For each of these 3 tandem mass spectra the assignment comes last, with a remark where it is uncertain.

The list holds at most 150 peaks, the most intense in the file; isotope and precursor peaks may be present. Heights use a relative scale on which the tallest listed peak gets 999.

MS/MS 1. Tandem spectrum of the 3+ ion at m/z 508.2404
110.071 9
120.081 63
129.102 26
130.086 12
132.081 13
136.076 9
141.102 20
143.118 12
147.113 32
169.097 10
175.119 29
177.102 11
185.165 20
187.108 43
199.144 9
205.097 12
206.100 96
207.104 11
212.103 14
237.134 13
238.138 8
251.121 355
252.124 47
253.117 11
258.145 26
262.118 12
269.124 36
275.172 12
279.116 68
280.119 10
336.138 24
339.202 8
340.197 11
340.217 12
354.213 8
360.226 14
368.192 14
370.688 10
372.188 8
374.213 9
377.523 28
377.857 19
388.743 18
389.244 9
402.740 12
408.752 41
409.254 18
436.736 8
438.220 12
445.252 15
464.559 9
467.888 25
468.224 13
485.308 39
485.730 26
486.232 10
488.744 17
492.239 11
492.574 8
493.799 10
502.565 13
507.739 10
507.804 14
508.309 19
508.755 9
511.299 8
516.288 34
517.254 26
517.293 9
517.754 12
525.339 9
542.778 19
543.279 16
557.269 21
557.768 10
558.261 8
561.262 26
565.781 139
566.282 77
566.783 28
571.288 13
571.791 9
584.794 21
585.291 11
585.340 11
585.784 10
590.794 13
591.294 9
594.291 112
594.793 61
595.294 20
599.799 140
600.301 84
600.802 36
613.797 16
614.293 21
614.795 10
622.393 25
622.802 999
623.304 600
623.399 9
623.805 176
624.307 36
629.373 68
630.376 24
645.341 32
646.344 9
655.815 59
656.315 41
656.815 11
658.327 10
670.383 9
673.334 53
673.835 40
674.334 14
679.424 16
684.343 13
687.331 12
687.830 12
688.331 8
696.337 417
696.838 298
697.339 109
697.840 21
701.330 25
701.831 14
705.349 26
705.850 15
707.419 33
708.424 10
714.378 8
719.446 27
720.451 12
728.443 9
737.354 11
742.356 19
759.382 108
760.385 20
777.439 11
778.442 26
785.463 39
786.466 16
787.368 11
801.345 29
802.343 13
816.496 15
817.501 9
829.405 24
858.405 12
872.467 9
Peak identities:
* 175.12 = y1 +R
* 561.26 = y5
* 438.22 = y8^2+ +ASR
* 488.74 = y9^2+ +T
* 517.25 = y10^2+ +G
* 565.78 = y11^2+ +P
* 594.29 = y12^2+ +G
* 622.80 = y13^2+ +G
* 696.34 = y14^2+ +F
* 464.56 = y14^3+
* 279.12 = b2 +MF
* 336.14 = b3 +G
* 787.37 = y7-NH3
* 858.41 = y8-NH3
* 557.27 = y11-NH3^2+
* 585.78 = y12-NH3^2+
* 613.80 = y13-H2O^2+
* 614.29 = y13-NH3^2+
* 687.33 = y14-H2O^2+
* 251.12 = a2
* 502.57 = p-NH3^3+
* 177.10 = int. FG-CO
* 205.10 = int. FG
* 212.10 = int. GGP
* 262.12 = int. FGG
* 269.12 = int. GGPG
* 120.08 = Imm-F
* 252.12 = a2 M+1
* 280.12 = b2 M+1
* 517.75 = y10^2+ M+1
* 557.77 = y11-NH3^2+ M+1
* 566.28 = y11^2+ M+1
* 566.78 = y11^2+ M+2
* 594.79 = y12^2+ M+1
* 595.29 = y12^2+ M+2
* 614.80 = y13-NH3^2+ M+1
* 623.30 = y13^2+ M+1
* 623.81 = y13^2+ M+2
* 624.31 = y13^2+ M+3
* 687.83 = y14-H2O^2+ M+1
* 688.33 = y14-H2O^2+ M+2
* 696.84 = y14^2+ M+1
* 697.34 = y14^2+ M+2
* 697.84 = y14^2+ M+3
Peptide call: MFGGPGTASRPS[Formyl]SSR
Assignment confidence: 30%
Other possibilities: MFGGPGTASRPSS[Formyl]SR, 30%; MFGGPGTASRPSSS[Formyl]R, 30%; anything else, 10%
Protein's organism: Homo sapiens | Precursor neutral mass: 1521.699 Da

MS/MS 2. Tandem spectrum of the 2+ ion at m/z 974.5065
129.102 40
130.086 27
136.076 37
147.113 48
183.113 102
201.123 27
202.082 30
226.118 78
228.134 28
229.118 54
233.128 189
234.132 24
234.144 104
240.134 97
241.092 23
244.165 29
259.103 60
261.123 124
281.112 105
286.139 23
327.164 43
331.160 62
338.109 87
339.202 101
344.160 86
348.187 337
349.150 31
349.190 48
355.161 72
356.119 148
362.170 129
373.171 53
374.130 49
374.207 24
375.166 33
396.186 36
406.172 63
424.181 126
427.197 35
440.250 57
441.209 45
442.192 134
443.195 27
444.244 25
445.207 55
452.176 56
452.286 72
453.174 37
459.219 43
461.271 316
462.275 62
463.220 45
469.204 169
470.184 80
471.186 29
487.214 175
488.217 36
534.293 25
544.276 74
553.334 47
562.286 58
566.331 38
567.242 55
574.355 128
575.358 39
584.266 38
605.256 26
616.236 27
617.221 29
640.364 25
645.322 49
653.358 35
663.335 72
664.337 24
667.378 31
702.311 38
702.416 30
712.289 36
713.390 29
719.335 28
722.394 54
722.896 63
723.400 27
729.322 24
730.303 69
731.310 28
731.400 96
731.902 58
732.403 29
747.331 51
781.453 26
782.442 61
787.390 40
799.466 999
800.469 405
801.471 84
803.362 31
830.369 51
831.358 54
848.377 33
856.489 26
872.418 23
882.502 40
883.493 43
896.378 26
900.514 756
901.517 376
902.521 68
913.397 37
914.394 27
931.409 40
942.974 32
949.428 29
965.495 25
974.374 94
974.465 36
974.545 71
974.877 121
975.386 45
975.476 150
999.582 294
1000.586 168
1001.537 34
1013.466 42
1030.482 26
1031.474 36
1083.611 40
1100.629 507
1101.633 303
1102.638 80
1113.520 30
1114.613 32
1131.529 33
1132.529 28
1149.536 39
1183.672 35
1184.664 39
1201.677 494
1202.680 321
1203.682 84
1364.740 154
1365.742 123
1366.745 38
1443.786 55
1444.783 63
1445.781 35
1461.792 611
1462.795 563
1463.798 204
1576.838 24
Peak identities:
* 147.11 = y1 +K
* 234.14 = y2 +S
* 348.19 = y3 +N
* 461.27 = y4 +I
* 574.36 = y5 +I
* 702.42 = y6 +Q
* 799.47 = y7 +P
* 900.51 = y8 +T
* 999.58 = y9 +V
* 1100.63 = y10 +T
* 1201.68 = y11 +T
* 1364.74 = y12 +Y
* 1461.79 = y13 +P
* 731.40 = y13^2+
* 201.12 = b2 +LS
* 373.17 = b4 +GS[Formyl]
* 487.21 = b5 +N
* 584.27 = b6 +P
* 747.33 = b7 +Y
* 848.38 = b8 +T
* 949.43 = b9 +T
* 1149.54 = b11 +VT
* 129.10 = y1-H2O
* 130.09 = y1-NH3
* 331.16 = y3-NH3
* 444.24 = y4-NH3
* 781.45 = y7-H2O
* 782.44 = y7-NH3
* 882.50 = y8-H2O
* 883.49 = y8-NH3
* 1083.61 = y10-NH3
* 1183.67 = y11-H2O
* 1443.79 = y13-H2O
* 722.39 = y13-H2O^2+
* 183.11 = b2-H2O
* 240.13 = b3-H2O
* 355.16 = b4-H2O
* 469.20 = b5-H2O
* 470.18 = b5-NH3
* 567.24 = b6-NH3
* 729.32 = b7-H2O
* 730.30 = b7-NH3
* 830.37 = b8-H2O
* 831.36 = b8-NH3
* 931.41 = b9-H2O
* 1030.48 = b10-H2O
* 1031.47 = b10-NH3
* 1131.53 = b11-H2O
* 459.22 = a5
* 719.34 = a7
* 965.50 = p-H2O^2+
* 202.08 = int. NS
* 226.12 = int. PQ
* 228.13 = int. IN
* 233.13 = int. PY-CO
* 261.12 = int. PY
* 327.16 = int. TPQ
* 339.20 = int. PQI
* 344.16 = int. PYT-H2O
* 362.17 = int. PYT
* 374.13 = int. SGS[Formyl]N
* 375.17 = int. NPY
* 440.25 = int. TPQI
* 452.29 = int. PQII
* 463.22 = int. PYTT
* 562.29 = int. PYTTV
* 566.33 = int. PQIIN
* 653.36 = int. PQIINS
* 663.34 = int. PYTTVT
* 136.08 = Imm-Y
* 234.13 = int. PY-CO M+1
* 349.19 = y3 M+1
* 462.28 = y4 M+1
* 471.19 = b5-NH3 M+1
* 488.22 = b5 M+1
* 575.36 = y5 M+1
* 664.34 = int. PYTTVT M+1
* 722.90 = y13-H2O^2+ M+1
* 723.40 = y13-H2O^2+ M+2
* 731.31 = b7-NH3 M+1
* 731.90 = y13^2+ M+1
* 732.40 = y13^2+ M+2
* 800.47 = y7 M+1
* 801.47 = y7 M+2
* 901.52 = y8 M+1
* 902.52 = y8 M+2
* 1000.59 = y9 M+1
* 1101.63 = y10 M+1
* 1102.64 = y10 M+2
* 1132.53 = b11-H2O M+1
* 1202.68 = y11 M+1
* 1203.68 = y11 M+2
* 1365.74 = y12 M+1
* 1366.75 = y12 M+2
* 1444.78 = y13-H2O M+1
* 1445.78 = y13-H2O M+2
* 1462.80 = y13 M+1
* 1463.80 = y13 M+2
Peptide call: LSGS[Formyl]NPYTTVTPQIINSK
Assignment confidence: 85%
Other possibilities: anything else, 15%
Modifications: formylation on S4 | Share of listed intensity explained: 82% | Bonds covered: 15 of 17 | Protein's organism: Homo sapiens | Precursor neutral mass: 1946.998 Da | Residues whose order the peaks leave open: L1-S2, G3-S4

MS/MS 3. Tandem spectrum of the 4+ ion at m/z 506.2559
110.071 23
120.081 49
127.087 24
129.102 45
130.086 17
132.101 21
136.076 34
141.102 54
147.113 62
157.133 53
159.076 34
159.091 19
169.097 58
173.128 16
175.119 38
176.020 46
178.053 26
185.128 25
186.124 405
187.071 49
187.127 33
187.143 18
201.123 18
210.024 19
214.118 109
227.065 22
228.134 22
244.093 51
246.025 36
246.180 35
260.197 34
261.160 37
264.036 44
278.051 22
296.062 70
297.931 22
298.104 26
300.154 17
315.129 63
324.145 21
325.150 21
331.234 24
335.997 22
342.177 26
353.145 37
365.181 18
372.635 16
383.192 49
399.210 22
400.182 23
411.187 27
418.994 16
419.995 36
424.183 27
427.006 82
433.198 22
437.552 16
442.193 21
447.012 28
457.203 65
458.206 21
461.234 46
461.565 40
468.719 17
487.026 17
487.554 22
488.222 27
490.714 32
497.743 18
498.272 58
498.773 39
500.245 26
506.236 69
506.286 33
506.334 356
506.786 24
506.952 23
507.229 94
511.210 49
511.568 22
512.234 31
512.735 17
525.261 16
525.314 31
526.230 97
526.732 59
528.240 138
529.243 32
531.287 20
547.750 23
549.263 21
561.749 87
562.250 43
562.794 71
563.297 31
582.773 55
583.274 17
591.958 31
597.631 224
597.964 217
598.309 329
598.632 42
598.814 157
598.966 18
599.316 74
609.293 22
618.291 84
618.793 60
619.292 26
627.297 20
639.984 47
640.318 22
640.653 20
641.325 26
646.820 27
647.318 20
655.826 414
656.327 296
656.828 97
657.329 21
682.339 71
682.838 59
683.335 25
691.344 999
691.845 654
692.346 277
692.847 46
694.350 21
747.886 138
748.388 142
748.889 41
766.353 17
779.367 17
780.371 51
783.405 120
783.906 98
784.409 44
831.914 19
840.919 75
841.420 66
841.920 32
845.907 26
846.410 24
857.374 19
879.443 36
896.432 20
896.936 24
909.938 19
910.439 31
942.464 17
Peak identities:
* 147.11 = y1 +K
* 260.20 = y2 +L
* 331.23 = y3 +A
* 525.31 = y4 +H[Carbamidomethyl]
* 498.27 = y8^2+
* 562.79 = y9^2+ +E
* 598.31 = y10^2+ +A
* 399.21 = y10^3+
* 655.83 = y11^2+ +D
* 437.55 = y11^3+
* 691.34 = y12^2+ +A
* 461.23 = y12^3+
* 747.89 = y13^2+ +I
* 783.41 = y14^2+ +A
* 840.92 = y15^2+ +D
* 214.12 = b2 +NV
* 342.18 = b3 +Q
* 457.20 = b4 +D
* 528.24 = b5 +A
* 641.33 = b6 +I
* 129.10 = y1-H2O
* 130.09 = y1-NH3
* 646.82 = y11-H2O^2+
* 682.34 = y12-H2O^2+
* 831.91 = y15-H2O^2+
* 896.43 = y16-NH3^2+
* 511.21 = b5-NH3
* 694.35 = b7-H2O
* 186.12 = a2
* 500.25 = a5
* 157.13 = int. AI-CO
* 159.08 = int. DA-CO
* 185.13 = int. AI
* 187.07 = int. DA
* 228.13 = int. VQ
* 244.09 = int. QD
* 300.15 = int. DAI
* 315.13 = int. QDA
* 110.07 = Imm-H
* 187.13 = a2 M+1
* 458.21 = b4 M+1
* 461.57 = y12^3+ M+1
* 498.77 = y8^2+ M+1
* 529.24 = b5 M+1
* 563.30 = y9^2+ M+1
* 598.81 = y10^2+ M+1
* 599.32 = y10^2+ M+2
* 647.32 = y11-H2O^2+ M+1
* 656.33 = y11^2+ M+1
* 656.83 = y11^2+ M+2
* 657.33 = y11^2+ M+3
* 682.84 = y12-H2O^2+ M+1
* 683.34 = y12-H2O^2+ M+2
* 691.85 = y12^2+ M+1
* 692.35 = y12^2+ M+2
* 692.85 = y12^2+ M+3
* 748.39 = y13^2+ M+1
* 748.89 = y13^2+ M+2
* 783.91 = y14^2+ M+1
* 784.41 = y14^2+ M+2
* 841.42 = y15^2+ M+1
* 841.92 = y15^2+ M+2
* 896.94 = y16-NH3^2+ M+1
Peptide call: NVQDAIADAEQRGEH[Carbamidomethyl]ALK
Assignment confidence: 75%
Other possibilities: anything else, 25%
Precursor neutral mass: 2020.994 Da

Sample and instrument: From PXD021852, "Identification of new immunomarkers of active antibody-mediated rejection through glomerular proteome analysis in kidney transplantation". The material is from Homo sapiens. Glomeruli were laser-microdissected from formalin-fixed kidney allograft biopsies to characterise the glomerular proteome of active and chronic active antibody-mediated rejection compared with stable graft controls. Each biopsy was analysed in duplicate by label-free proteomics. Enzyme: trypsin. MS instrument: Orbitrap Fusion Lumos.